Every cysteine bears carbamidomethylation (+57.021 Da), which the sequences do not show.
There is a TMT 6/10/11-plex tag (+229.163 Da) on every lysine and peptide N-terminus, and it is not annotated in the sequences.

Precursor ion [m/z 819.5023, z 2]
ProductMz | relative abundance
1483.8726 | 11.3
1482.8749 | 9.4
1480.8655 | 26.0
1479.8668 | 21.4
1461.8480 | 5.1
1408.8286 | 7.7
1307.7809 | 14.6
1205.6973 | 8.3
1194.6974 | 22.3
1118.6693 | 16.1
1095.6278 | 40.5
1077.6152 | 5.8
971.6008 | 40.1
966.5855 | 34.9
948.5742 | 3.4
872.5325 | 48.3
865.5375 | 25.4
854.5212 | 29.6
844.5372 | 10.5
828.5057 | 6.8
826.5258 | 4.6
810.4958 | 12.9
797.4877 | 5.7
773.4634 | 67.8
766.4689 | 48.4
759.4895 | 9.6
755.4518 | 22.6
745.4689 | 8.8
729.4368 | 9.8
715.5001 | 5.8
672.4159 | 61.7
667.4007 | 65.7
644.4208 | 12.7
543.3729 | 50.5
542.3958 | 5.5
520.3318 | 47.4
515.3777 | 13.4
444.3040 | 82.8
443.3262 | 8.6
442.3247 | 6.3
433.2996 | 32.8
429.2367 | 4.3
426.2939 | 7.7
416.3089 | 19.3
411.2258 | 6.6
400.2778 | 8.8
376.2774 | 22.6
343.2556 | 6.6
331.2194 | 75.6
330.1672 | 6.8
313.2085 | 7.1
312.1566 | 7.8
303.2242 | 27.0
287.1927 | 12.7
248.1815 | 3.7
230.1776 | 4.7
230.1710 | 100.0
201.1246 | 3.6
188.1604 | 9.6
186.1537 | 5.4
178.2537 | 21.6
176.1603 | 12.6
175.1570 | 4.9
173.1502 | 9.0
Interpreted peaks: 376.2774 [y1] | 433.2996 [y2] | 520.3318 [y3] | 667.4007 [y4] | 766.4689 [y5] | 865.5375 [y6] | 966.5855 [y7] | 1095.6278 [y8] | 1194.6974 [y9] | 1307.7809 [y10] | 331.2194 [b1] | 444.3040 [b2] | 543.3729 [b3] | 672.4159 [b4] | 773.4634 [b5] | 872.5325 [b6] | 971.6008 [b7] | 1118.6693 [b8] | 1205.6973 [b9] | 948.5742 [y7-18] | 1077.6152 [y8-18] | 426.2939 [b2-18] | 755.4518 [b5-18] | 854.5212 [b6-18] | 303.2242 [a1] | 416.3089 [a2] | 515.3777 [a3] | 644.4208 [a4] | 745.4689 [a5] | 844.5372 [a6] | 810.4958 [parent-18^2+] | 201.1246 [internal TV] | 312.1566 [internal VET-18] | 330.1672 [internal VET] | 429.2367 [internal VETV] | 230.1710 [tag ion]
Match: TLVETVVFSGK, probability 0.99
PTMs: only the fixed ones
Explained intensity: 81%
Source protein: Efflux transporter, RND family, MFP subunit (Dhaf_4521, B8FWM4)
Residues whose order the peaks leave open: none

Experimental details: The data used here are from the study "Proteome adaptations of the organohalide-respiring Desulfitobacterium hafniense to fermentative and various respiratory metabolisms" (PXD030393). Sample species: Desulfitobacterium hafniense DCB-2. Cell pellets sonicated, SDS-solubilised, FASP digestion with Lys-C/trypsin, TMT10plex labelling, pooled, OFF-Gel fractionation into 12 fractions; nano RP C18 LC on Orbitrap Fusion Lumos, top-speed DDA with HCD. Conditions of this sample: strain: DCB-2; material: cells; extract: OFF-Gel peptide fraction; fraction: 06. Protease for the digest: trypsin. Instrument: Orbitrap Fusion Lumos (fragmentation by HCD).